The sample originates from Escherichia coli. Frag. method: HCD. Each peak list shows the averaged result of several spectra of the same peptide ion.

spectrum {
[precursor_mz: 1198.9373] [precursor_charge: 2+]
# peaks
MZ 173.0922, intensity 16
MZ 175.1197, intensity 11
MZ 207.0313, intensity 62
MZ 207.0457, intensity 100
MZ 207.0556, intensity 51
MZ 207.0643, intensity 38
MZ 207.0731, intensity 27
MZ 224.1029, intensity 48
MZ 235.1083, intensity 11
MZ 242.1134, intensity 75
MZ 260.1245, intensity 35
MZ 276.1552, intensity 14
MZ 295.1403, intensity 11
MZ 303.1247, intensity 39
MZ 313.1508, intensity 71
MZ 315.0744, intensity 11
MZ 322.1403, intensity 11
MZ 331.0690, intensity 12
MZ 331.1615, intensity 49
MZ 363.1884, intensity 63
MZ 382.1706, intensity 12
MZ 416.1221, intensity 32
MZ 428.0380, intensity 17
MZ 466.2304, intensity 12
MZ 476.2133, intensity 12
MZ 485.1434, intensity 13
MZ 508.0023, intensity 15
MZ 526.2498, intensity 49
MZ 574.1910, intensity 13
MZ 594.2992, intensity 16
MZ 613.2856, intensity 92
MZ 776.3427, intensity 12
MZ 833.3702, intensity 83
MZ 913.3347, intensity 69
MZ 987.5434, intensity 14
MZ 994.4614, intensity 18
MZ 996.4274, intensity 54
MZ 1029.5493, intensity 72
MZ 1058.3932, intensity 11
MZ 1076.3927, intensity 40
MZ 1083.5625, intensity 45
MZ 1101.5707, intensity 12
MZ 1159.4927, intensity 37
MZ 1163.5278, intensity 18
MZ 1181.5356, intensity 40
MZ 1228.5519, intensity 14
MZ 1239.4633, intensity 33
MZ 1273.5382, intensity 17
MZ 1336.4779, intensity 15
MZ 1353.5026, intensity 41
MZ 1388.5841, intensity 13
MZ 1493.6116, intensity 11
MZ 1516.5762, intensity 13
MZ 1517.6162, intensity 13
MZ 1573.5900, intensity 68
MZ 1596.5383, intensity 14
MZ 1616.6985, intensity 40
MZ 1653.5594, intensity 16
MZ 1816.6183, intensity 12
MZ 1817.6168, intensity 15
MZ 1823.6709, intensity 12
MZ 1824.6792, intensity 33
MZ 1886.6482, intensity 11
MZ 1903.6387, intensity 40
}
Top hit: ASTAYSY[Phospho]GYNYY[Phospho]GYSYSEK
Est. probability: 0.30
Other candidates: ASTAYSY[Phospho]GYNY[Phospho]YGYSYSEK (0.25); ASTAYSYGY[Phospho]NYY[Phospho]GYSYSEK (0.05); ASTAYS[Phospho]YGYNYY[Phospho]GYSYSEK (0.05); other (0.35)
The fragments leave the site open.
Fragment matches (top candidate): 173.09 int(TA), 235.11 int(AY), 242.11 b(3)-H2O, 260.12 b(3), 276.16 y(2), 313.15 b(4)-H2O, 322.14 int(AYS), 331.07 int(SY[Phospho]), 331.16 b(4), 363.19 y(3), 476.21 b(5)-H2O, 526.25 y(4), 613.29 y(5), 776.34 y(6), 833.37 y(7), 1058.39 y(8)-H2O, 1076.39 y(8), 1239.46 y(9), 1336.48 y(10)-NH3, 1353.50 y(10), 1516.58 y(11), 1573.59 y(12), 1816.62 y(13), 1817.62 y(13) 13C, 1903.64 y(14)